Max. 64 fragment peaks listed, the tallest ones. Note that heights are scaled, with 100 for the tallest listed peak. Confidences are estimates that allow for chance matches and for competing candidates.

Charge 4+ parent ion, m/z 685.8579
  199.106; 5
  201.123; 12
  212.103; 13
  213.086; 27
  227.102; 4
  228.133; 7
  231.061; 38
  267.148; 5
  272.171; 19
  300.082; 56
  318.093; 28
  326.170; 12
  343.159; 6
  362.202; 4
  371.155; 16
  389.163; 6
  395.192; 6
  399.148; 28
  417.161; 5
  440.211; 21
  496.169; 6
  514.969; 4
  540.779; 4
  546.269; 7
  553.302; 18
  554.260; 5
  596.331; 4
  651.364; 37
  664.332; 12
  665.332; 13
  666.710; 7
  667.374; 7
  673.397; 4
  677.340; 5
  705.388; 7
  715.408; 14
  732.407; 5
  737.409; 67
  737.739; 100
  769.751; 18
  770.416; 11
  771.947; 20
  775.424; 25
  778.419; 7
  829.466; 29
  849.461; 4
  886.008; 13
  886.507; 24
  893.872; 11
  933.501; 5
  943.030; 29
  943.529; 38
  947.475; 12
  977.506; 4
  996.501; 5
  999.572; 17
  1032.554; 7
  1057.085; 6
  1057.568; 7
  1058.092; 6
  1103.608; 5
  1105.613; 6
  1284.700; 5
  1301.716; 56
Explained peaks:
664.332  y5
1103.608  y9
1301.716  y11 +PT
651.364  y11(2+)
715.408  y12(2+) +K
771.947  y13(2+) +L
514.969  y13(3+)
829.466  y14(2+) +D
886.008  y15(2+) +I
943.030  y16(2+) +N
999.572  y17(2+) +I
666.710  y17(3+)
1057.085  y18(2+) +D
1105.613  y19(2+) +P
737.409  y19(3+)
775.424  y20(3+) +N
231.061  b2 +N[Deamidated]D
318.093  b3 +S
417.161  b4 +V
1284.700  y11-17
300.082  b3-18
399.148  b4-18
389.163  a4
199.106  int. PT
212.103  int. NP
213.086  int. PD
228.133  int. IN
326.170  int. PDI
343.159  int. DIN
440.211  int. NPDI
737.739  y19(3+) iso1
886.507  y15(2+) iso1
943.529  y16(2+) iso1
Peptide call: N[Deamidated]DSVNPDINIDLKPTAVLRPYQEK
Confidence in the match: confident
Modified residues: deamidation on N1
Molecular formula: C120H194N32O41
Calculated monoisotopic mass: 2739.4079 Da
Mass error: -2.0 ppm
Share of listed intensity explained: 76%
Bond coverage: 14 of 23
Species: Homo sapiens
Precursor neutral mass: 2739.402 Da

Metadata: Derived from Homo sapiens. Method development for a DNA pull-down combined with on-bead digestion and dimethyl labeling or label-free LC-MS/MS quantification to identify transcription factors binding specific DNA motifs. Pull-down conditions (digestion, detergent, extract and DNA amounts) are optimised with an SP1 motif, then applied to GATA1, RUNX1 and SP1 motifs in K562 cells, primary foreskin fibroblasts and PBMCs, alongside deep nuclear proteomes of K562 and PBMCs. Proteins were subjected to digestion with trypsin. The data were collected using HCD fragmentation.